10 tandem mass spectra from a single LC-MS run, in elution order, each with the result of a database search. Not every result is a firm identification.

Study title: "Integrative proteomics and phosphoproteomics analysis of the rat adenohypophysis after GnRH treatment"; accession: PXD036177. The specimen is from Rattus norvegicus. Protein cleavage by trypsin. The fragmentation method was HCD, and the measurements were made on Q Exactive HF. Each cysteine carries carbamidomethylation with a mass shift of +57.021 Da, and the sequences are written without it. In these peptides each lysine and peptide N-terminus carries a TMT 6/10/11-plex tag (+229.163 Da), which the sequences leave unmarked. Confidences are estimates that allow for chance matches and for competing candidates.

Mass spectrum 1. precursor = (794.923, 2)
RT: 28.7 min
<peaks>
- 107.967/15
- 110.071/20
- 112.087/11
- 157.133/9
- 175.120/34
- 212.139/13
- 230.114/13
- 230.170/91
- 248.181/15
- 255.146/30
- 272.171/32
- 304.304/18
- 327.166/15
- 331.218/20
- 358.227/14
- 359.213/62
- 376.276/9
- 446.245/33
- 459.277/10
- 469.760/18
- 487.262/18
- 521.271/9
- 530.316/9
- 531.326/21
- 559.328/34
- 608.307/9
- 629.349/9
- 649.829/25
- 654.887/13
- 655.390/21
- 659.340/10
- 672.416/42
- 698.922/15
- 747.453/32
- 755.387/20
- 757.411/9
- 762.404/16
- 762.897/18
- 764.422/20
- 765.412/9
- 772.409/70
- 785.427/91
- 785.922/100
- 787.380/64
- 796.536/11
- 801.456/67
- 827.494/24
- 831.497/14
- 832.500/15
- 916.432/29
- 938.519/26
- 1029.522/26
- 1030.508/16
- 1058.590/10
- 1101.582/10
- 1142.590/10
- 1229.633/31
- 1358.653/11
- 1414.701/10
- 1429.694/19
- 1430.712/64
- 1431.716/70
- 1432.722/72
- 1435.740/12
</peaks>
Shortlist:
* ESLLEHYGGTPR picked at isotope +1, 0.99
Modified residues: only the fixed ones
Molecular formula: C67[13C]4H111N18[15N]O22
Share of listed intensity explained: 56%
Assignments:
- y1, 175.120
- y2, 272.171
- y5, 487.262
- y7, 787.380
- y8, 916.432
- y9, 1029.522
- y10, 1142.590
- y11, 1229.633
- b1, 359.213
- b2, 446.245
- b3, 559.328
- b4, 672.416
- b5, 801.456
- b6, 938.519
- b6++, 469.760
- b7, 1101.582
- b9++, 608.307
- y2-NH3, 255.146
- b10-H2O++, 649.829
- a1, 331.218
- a3, 531.326
- precursor-H2O++, 785.427
- precursor-NH3++, 785.922
- H immonium, 110.071
- R-NH3 immonium, 112.087
- tag ion, 230.170

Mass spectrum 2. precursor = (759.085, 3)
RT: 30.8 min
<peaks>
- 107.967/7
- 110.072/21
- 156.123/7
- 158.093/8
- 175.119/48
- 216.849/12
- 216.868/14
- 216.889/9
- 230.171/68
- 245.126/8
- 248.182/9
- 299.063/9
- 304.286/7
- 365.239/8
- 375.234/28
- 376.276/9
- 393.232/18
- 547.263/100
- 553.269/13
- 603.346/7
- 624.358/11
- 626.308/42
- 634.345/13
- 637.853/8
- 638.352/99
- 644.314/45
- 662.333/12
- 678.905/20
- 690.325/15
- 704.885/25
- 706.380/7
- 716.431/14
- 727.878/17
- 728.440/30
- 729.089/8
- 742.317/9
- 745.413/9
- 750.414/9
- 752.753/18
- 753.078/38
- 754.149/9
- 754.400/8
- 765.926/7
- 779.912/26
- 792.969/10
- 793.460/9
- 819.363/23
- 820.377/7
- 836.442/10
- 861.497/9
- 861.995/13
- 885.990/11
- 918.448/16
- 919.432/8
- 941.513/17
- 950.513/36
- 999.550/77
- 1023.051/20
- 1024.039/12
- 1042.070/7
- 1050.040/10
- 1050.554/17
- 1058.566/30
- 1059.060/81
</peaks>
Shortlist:
* YCHEVKPGEIVEISR picked at isotope +1, 0.99
Modified residues: only the fixed ones
Molecular formula: C95[13C]8H166N24[15N]2O29S
Share of listed intensity explained: 56%
Assignments:
- y1, 175.119
- y3, 375.234
- y5, 603.346
- y6, 716.431
- y9, 999.550
- y10++, 678.905
- y11++, 728.440
- y12++, 792.969
- y13++, 861.497
- y14++, 941.513
- b1, 393.232
- b2, 553.269
- b3, 690.325
- b4, 819.363
- b5, 918.448
- b6++, 638.352
- b9++, 779.912
- b10++, 836.442
- b11++, 885.990
- b12++, 950.513
- b14++, 1050.554
- y1-NH3, 158.093
- y2-NH3, 245.126
- b8-H2O++, 706.380
- b14-NH3++, 1042.070
- a1, 365.239
- a3, 662.333
- precursor-H2O+++, 752.753
- precursor-NH3+++, 753.078
- H immonium, 110.072
- tag ion, 230.171
- y13++ 13C, 861.995

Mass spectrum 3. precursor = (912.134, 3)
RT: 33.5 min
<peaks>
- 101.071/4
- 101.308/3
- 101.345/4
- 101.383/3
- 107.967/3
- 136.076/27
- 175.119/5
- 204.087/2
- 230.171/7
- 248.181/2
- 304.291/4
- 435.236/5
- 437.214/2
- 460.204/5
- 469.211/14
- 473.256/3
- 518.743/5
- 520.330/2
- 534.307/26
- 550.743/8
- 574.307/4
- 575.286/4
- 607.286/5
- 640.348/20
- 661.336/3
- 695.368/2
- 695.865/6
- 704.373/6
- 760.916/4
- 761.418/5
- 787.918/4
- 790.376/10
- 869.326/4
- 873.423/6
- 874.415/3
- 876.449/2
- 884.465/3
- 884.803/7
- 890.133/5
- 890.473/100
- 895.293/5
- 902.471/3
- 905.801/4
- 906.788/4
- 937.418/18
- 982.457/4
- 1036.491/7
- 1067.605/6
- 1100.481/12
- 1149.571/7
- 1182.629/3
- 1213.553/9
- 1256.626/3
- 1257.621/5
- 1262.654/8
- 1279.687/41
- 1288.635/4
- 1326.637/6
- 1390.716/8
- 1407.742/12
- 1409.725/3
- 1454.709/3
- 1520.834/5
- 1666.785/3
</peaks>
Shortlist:
* GGETSEM[+15.9949]YLIQPDTSSKPYR picked at isotope +1, 0.99
Modified residues: oxidation on M7
Molecular formula: C113[13C]8H191N27[15N]2O40S
Share of listed intensity explained: 72%
Assignments:
- y1, 175.119
- y3, 435.236
- y7, 1067.605
- y7++, 534.307
- y8, 1182.629
- y9, 1279.687
- y9++, 640.348
- y10, 1407.742
- y10++, 704.373
- y11, 1520.834
- y11++, 760.916
- b3, 473.256
- b4, 574.307
- b5, 661.336
- b6, 790.376
- b7, 937.418
- b8, 1100.481
- b9, 1213.553
- b10, 1326.637
- b11, 1454.709
- b13, 1666.785
- y9-NH3, 1262.654
- y10-NH3, 1390.716
- y10-H2O++, 695.368
- y10-NH3++, 695.865
- y13-NH3++, 890.473
- precursor-H2O+++, 905.801
- Q immonium, 101.071
- Y immonium, 136.076
- tag ion, 230.171
- y11++ 13C, 761.418

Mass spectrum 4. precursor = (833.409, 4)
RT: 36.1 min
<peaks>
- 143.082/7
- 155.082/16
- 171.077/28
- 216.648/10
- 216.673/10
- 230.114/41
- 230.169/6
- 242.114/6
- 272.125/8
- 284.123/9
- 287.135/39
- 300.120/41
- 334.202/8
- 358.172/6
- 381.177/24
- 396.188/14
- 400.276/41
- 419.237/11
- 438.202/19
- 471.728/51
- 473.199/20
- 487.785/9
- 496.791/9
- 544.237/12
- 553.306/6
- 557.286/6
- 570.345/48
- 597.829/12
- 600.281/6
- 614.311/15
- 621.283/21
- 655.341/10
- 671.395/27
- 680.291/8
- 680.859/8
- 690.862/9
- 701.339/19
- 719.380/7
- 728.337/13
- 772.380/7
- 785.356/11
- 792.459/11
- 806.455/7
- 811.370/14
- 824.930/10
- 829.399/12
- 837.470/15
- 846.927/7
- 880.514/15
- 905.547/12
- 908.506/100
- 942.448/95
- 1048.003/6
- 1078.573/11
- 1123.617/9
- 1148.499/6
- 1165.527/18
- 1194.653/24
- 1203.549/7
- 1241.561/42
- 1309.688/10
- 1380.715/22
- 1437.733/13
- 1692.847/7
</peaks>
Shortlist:
* HSAPGLLSMAN[+0.9840]SGPSTNGCQFFITCSK picked at isotope +2, 0.30
* HSAPGLLSMANSGPSTN[+0.9840]GCQFFITCSK picked at isotope +2, 0.10
Assignments under the best match:
- y5, 837.470
- y5++, 419.237
- b6, 792.459
- b7, 905.547
- b8++, 496.791
- b9, 1123.617
- b10, 1194.653
- b10++, 597.829
- b11, 1309.688
- b11++, 655.341
- y9-H2O++, 701.339
- y20-H2O++, 1203.549
- b8-H2O++, 487.785
- b9-H2O++, 553.306
- tag ion, 230.169

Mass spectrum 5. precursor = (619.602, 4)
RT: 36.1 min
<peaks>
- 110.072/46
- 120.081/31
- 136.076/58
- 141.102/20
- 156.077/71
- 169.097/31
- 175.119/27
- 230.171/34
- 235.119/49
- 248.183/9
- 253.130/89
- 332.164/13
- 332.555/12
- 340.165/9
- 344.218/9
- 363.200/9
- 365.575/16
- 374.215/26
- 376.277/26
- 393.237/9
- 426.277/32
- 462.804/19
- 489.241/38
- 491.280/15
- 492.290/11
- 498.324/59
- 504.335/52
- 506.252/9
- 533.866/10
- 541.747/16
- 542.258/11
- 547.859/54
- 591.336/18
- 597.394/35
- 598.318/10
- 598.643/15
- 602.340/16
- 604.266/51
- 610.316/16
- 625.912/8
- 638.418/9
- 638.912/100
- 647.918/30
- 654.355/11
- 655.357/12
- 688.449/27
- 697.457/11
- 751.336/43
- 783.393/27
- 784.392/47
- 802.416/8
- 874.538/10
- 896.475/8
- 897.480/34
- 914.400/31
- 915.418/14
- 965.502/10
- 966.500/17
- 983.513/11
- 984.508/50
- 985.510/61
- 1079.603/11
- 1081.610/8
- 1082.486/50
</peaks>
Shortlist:
* KVTHAVVTVPAYFN[+0.9840]DAQR, 0.99
Modified residues: deamidation on N14
Molecular formula: C107[13C]8H181N27[15N]2O31
Share of listed intensity explained: 50%
Assignments:
- y1, 175.119
- y3, 374.215
- y4, 489.241
- y5, 604.266
- y6, 751.336
- y7, 914.400
- y9, 1082.486
- y9++, 541.747
- b4++, 462.804
- b5++, 498.324
- b5+++, 332.555
- b6++, 547.859
- b6+++, 365.575
- b7++, 597.394
- b8++, 647.918
- b9++, 697.457
- b8-H2O++, 638.912
- b9-H2O++, 688.449
- internal-PA-CO, 141.102
- internal-PA, 169.097
- H immonium, 110.072
- F immonium, 120.081
- Y immonium, 136.076
- tag ion, 230.171

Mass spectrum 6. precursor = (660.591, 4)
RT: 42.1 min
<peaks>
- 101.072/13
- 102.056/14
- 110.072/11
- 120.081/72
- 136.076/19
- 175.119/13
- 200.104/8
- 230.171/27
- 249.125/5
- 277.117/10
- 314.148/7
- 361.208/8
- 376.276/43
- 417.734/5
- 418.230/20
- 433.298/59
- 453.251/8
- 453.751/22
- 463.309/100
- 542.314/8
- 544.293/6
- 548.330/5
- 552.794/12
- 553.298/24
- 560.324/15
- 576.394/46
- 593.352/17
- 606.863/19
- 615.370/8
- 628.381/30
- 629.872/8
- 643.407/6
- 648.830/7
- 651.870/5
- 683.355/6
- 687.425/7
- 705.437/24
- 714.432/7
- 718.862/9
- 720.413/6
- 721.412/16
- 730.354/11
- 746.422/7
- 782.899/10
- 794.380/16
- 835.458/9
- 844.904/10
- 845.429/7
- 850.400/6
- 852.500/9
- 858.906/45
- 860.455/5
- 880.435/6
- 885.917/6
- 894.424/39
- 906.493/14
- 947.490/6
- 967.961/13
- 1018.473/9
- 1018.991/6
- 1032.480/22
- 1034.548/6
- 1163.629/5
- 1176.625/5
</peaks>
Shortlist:
* QTTVSNSQQAYQEAFEISK plus a sodium ion in place of a proton (+21.982 Da), site not determined, 0.90
Assignments:
- y1, 376.276
- y2, 463.309
- y3, 576.394
- y4, 705.437
- y5, 852.500
- y9++, 683.355
- y10++, 718.862
- y11++, 782.899
- b3, 560.324
- b5, 746.422
- b6, 860.455
- b7, 947.490
- y4-H2O, 687.425
- b3-H2O, 542.314
- Q immonium, 101.072
- E immonium, 102.056
- F immonium, 120.081
- Y immonium, 136.076
- tag ion, 230.171

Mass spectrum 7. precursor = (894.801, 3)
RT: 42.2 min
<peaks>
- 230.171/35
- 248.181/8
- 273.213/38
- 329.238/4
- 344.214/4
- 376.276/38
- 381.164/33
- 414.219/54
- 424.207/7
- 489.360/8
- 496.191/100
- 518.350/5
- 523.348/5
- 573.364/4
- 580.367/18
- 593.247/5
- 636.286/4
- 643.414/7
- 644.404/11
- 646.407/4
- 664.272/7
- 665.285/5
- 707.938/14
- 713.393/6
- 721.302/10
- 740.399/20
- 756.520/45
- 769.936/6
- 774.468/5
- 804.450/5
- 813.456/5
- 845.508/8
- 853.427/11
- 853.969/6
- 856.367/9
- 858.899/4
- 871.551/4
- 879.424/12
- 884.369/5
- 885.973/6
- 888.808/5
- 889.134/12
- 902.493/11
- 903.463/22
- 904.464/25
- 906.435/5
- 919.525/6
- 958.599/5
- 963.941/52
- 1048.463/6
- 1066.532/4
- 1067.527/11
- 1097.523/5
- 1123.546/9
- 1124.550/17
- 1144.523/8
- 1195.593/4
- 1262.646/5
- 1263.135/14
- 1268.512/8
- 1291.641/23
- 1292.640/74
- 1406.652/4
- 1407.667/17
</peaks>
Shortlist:
* GGFSWDNCDEGKDPAVIK, 0.90
Modified residues: only the fixed ones
Molecular formula: C110[13C]12H187N26[15N]3O36S
Share of listed intensity explained: 28%
Assignments:
- y1, 376.276
- y2, 489.360
- y5, 756.520
- y6, 871.551
- y8++, 643.414
- y9++, 707.938
- y12++, 902.493
- b2, 344.214
- b6, 879.424
- b9, 1268.512
- b12++, 906.435
- b13++, 963.941
- b16++, 1097.523
- precursor-H2O+++, 888.808
- precursor-NH3+++, 889.134
- tag ion, 230.171

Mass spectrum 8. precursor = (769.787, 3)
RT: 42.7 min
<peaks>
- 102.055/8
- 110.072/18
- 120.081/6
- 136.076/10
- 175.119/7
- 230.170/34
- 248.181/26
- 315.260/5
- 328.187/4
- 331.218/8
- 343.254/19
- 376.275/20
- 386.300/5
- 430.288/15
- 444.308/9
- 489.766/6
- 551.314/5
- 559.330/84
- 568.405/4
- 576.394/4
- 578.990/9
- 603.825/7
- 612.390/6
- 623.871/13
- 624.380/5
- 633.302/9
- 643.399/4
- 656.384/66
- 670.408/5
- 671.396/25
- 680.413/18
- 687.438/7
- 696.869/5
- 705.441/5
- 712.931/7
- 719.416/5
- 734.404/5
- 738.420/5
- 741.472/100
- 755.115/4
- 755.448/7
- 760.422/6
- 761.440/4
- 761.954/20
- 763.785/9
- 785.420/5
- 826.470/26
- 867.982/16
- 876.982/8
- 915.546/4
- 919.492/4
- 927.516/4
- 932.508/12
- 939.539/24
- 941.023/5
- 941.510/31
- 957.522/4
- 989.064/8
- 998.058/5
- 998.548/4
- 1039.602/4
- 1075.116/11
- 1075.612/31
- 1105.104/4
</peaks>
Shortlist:
* TVPEELVKPEELSK with a sodium ion in place of a proton (+21.982 Da) (unlocalised), 0.90
Assignments:
- y1, 376.275
- y3, 576.394
- y4, 705.441
- y9++, 761.954
- y10++, 826.470
- y12++, 939.539
- y13++, 989.064
- b1, 331.218
- b2, 430.288
- b4, 656.384
- b5, 785.420
- b13-H2O++, 957.522
- precursor-H2O+++, 763.785
- E immonium, 102.055
- tag ion, 230.170

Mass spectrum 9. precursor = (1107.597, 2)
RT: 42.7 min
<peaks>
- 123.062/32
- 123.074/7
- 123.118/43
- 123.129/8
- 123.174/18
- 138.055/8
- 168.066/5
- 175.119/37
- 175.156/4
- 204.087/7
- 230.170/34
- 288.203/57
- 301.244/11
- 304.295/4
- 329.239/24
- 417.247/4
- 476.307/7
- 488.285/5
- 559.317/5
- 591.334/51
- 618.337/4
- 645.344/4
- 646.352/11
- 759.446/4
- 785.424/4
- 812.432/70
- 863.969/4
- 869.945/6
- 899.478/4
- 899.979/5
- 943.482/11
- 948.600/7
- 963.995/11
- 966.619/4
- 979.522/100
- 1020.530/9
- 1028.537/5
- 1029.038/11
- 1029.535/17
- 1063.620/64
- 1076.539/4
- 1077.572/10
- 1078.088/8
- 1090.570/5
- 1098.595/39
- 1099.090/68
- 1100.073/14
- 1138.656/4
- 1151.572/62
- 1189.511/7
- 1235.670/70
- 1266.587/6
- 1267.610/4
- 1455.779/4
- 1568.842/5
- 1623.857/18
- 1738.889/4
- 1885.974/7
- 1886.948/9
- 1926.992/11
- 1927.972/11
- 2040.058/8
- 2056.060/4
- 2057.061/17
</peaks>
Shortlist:
* VFDKDGN[+0.9840]GYISAAELR, 0.99
Modified residues: deamidation on N7
Molecular formula: C93[13C]8H158N22[15N]2O31
Share of listed intensity explained: 75%
Assignments:
- y1, 175.119
- y2, 288.203
- y3, 417.247
- y4, 488.285
- y5, 559.317
- y6, 646.352
- y7, 759.446
- y9, 979.522
- y11, 1151.572
- y12, 1266.587
- y13, 1623.857
- y13++, 812.432
- y14, 1738.889
- y14++, 869.945
- y15, 1885.974
- y15++, 943.482
- b1, 329.239
- b2, 476.307
- b3, 591.334
- b4, 948.600
- b5, 1063.620
- b7, 1235.670
- b10, 1568.842
- b12++, 863.969
- b13++, 899.478
- b14, 1926.992
- b14++, 963.995
- b15, 2040.058
- b15++, 1020.530
- y10-H2O, 1076.539
- a1, 301.244
- precursor-H2O++, 1098.595
- precursor-NH3++, 1099.090
- internal-DKDG, 645.344
- tag ion, 230.170
- b13++ 13C, 899.979

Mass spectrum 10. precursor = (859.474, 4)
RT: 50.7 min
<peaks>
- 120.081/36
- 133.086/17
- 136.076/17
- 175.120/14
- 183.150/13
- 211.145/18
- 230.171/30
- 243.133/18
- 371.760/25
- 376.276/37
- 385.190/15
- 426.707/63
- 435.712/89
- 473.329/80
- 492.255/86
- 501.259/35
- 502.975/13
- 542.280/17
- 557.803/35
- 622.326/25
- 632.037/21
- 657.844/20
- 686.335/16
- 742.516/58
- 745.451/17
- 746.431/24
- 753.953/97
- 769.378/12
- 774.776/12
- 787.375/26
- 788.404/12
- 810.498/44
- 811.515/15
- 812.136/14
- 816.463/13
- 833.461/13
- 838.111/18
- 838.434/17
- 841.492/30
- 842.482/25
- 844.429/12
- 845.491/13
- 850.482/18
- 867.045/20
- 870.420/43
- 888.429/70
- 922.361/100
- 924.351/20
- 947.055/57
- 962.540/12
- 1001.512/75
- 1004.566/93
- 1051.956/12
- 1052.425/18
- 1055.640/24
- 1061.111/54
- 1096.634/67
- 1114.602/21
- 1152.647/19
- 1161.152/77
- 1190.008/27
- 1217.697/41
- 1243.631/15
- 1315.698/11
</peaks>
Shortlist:
* DGS[-18.0106]ASGTTLLEALDCILPPTRPTDKPLR, 0.35
* D[-18.0106]GSASGTTLLEALDCILPPTRPTDKPLR, 0.25
* DGSASGT[-18.0106]TLLEALDCILPPTRPTDKPLR, 0.10
* DGSAS[-18.0106]GTTLLEALDCILPPTRPTDKPLR, 0.10
Assignments under the best match:
- y1, 175.120
- y4, 742.516
- y4++, 371.760
- y7, 1055.640
- y11++, 753.953
- y11+++, 502.975
- y12++, 810.498
- y13++, 867.045
- y14++, 947.055
- y15++, 1004.566
- y16++, 1061.111
- y17++, 1096.634
- y18++, 1161.152
- y19++, 1217.697
- y19+++, 812.136
- b4, 542.280
- b6, 686.335
- b7, 787.375
- b8, 888.429
- b9, 1001.512
- b10, 1114.602
- b11, 1243.631
- y11-NH3++, 745.451
- y18-NH3++, 1152.647
- b7-H2O, 769.378
- b8-H2O, 870.420
- internal-LP-CO, 183.150
- internal-LP, 211.145
- internal-LE, 243.133
- tag ion, 230.171